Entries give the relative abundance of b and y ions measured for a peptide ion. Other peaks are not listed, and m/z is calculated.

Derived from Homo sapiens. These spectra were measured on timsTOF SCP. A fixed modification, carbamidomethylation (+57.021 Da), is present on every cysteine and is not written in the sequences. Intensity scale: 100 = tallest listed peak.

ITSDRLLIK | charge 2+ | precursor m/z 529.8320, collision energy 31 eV
m/z: 945.573; height: 79; ann: y8
m/z: 912.551; height: 58; ann: b8
m/z: 844.525; height: 77; ann: y7
m/z: 799.467; height: 100; ann: b7
m/z: 757.493; height: 49; ann: y6
m/z: 686.383; height: 47; ann: b6
m/z: 642.466; height: 36; ann: y5
m/z: 573.299; height: 80; ann: b5
m/z: 260.197; height: 79; ann: y2

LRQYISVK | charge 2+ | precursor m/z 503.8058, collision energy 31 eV
m/z: 893.520; height: 29; ann: y7
m/z: 860.499; height: 98; ann: b7
m/z: 761.430; height: 66; ann: b6
m/z: 737.419; height: 64; ann: y6
m/z: 674.398; height: 100; ann: b5
m/z: 561.314; height: 30; ann: b4
m/z: 398.251; height: 91; ann: b3
m/z: 333.213; height: 46; ann: y3
m/z: 246.181; height: 96; ann: y2

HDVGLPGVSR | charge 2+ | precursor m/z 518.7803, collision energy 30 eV
m/z: 899.495; height: 79; ann: y9
m/z: 784.468; height: 31; ann: y8
m/z: 775.410; height: 13; ann: b8
m/z: 685.399; height: 55; ann: y7
m/z: 676.341; height: 9; ann: b7
m/z: 628.378; height: 22; ann: y6
m/z: 522.267; height: 25; ann: b5
m/z: 515.294; height: 100; ann: y5
m/z: 418.241; height: 16; ann: y4
m/z: 409.183; height: 24; ann: b4
m/z: 352.162; height: 23; ann: b3
m/z: 262.151; height: 37; ann: y2
m/z: 253.093; height: 50; ann: b2

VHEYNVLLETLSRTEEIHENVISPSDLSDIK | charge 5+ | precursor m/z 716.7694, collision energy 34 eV
m/z: 1074.568; height: 17; ann: y10
m/z: 1014.026; height: 71; ann: b17++
m/z: 961.484; height: 29; ann: y9
m/z: 874.452; height: 85; ann: y8
m/z: 855.436; height: 39; ann: b7
m/z: 833.936; height: 77; ann: y15++
m/z: 777.399; height: 19; ann: y7
m/z: 777.394; height: 39; ann: y14++
m/z: 742.352; height: 34; ann: b6
m/z: 690.367; height: 48; ann: y6
m/z: 643.283; height: 41; ann: b5
m/z: 575.340; height: 56; ann: y5
m/z: 481.245; height: 87; ann: y9++
m/z: 462.256; height: 49; ann: y4
m/z: 437.729; height: 100; ann: y8++
m/z: 366.177; height: 60; ann: b3
m/z: 260.197; height: 41; ann: y2

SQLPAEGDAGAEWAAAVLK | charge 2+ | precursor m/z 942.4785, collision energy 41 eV
m/z: 1086.594; height: 16; ann: y11
m/z: 1015.557; height: 28; ann: y10
m/z: 958.536; height: 20; ann: y9
m/z: 887.499; height: 29; ann: y8
m/z: 798.363; height: 60; ann: b8
m/z: 758.456; height: 50; ann: y7
m/z: 683.336; height: 35; ann: b7
m/z: 626.314; height: 42; ann: b6
m/z: 501.340; height: 32; ann: y5
m/z: 497.272; height: 100; ann: b5
m/z: 430.302; height: 86; ann: y4
m/z: 426.235; height: 36; ann: b4
m/z: 359.265; height: 57; ann: y3
m/z: 329.182; height: 44; ann: b3

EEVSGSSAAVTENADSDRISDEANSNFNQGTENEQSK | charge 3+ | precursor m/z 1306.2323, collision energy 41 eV
m/z: 1621.209; height: 7; ann: y30++
m/z: 1235.539; height: 51; ann: y22++
m/z: 1218.026; height: 83; ann: b24++
m/z: 1161.004; height: 57; ann: b23++
m/z: 1147.511; height: 51; ann: b12
m/z: 1134.510; height: 7; ann: y20++
m/z: 1134.502; height: 33; ann: y10
m/z: 1020.459; height: 29; ann: y9
m/z: 747.316; height: 46; ann: b8
m/z: 734.332; height: 100; ann: y6
m/z: 676.278; height: 46; ann: b7
m/z: 589.246; height: 66; ann: b6
m/z: 491.246; height: 50; ann: y4

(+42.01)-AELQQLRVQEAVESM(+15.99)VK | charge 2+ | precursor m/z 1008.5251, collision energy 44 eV
m/z: 1237.654; height: 100; ann: b10
m/z: 1135.566; height: 49; ann: y10
m/z: 980.552; height: 52; ann: b8
m/z: 908.439; height: 97; ann: y8
m/z: 779.397; height: 74; ann: y7
m/z: 725.383; height: 80; ann: b6
m/z: 609.291; height: 57; ann: y5
m/z: 480.249; height: 72; ann: y4
m/z: 356.182; height: 99; ann: b3
m/z: 243.098; height: 80; ann: b2

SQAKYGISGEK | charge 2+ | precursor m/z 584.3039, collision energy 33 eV
m/z: 1021.495; height: 92; ann: b10
m/z: 952.510; height: 49; ann: y9
m/z: 881.473; height: 100; ann: y8
m/z: 748.399; height: 54; ann: b7
m/z: 635.315; height: 53; ann: b6
m/z: 578.293; height: 68; ann: b5
m/z: 533.293; height: 86; ann: y5
m/z: 420.209; height: 28; ann: y4
m/z: 287.135; height: 81; ann: b3

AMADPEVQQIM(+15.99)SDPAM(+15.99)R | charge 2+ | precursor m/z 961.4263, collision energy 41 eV
m/z: 1230.549; height: 39; ann: b11
m/z: 1208.540; height: 36; ann: y10
m/z: 1083.514; height: 36; ann: b10
m/z: 952.423; height: 69; ann: y8
m/z: 839.339; height: 54; ann: y7
m/z: 714.313; height: 98; ann: b7
m/z: 692.303; height: 57; ann: y6
m/z: 615.244; height: 66; ann: b6
m/z: 490.244; height: 49; ann: y4
m/z: 393.191; height: 6; ann: y3
m/z: 389.149; height: 54; ann: b4
m/z: 322.154; height: 100; ann: y2
m/z: 203.085; height: 60; ann: b2

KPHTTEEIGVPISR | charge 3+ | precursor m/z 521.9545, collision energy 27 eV
m/z: 1092.568; height: 10; ann: b10
m/z: 993.500; height: 21; ann: b9
m/z: 936.479; height: 18; ann: b8
m/z: 823.394; height: 44; ann: b7
m/z: 741.462; height: 27; ann: y7
m/z: 694.352; height: 19; ann: b6
m/z: 628.378; height: 44; ann: y6
m/z: 601.325; height: 39; ann: y11++
m/z: 571.356; height: 33; ann: y5
m/z: 565.309; height: 8; ann: b5
m/z: 546.788; height: 26; ann: b10++
m/z: 497.254; height: 19; ann: b9++
m/z: 472.288; height: 100; ann: y4
m/z: 468.743; height: 42; ann: b8++
m/z: 412.201; height: 34; ann: b7++
m/z: 375.235; height: 47; ann: y3
m/z: 347.680; height: 46; ann: b6++
m/z: 283.158; height: 33; ann: b5++
m/z: 262.151; height: 32; ann: y2
m/z: 226.155; height: 30; ann: b2

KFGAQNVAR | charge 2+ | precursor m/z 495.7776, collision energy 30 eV
m/z: 862.453; height: 93; ann: y8
m/z: 816.436; height: 11; ann: b8
m/z: 745.399; height: 8; ann: b7
m/z: 715.385; height: 100; ann: y7
m/z: 658.363; height: 16; ann: y6
m/z: 646.331; height: 29; ann: b6
m/z: 587.326; height: 28; ann: y5
m/z: 532.288; height: 11; ann: b5
m/z: 459.267; height: 16; ann: y4
m/z: 404.229; height: 22; ann: b4
m/z: 345.224; height: 14; ann: y3
m/z: 276.171; height: 36; ann: b2
m/z: 246.156; height: 23; ann: y2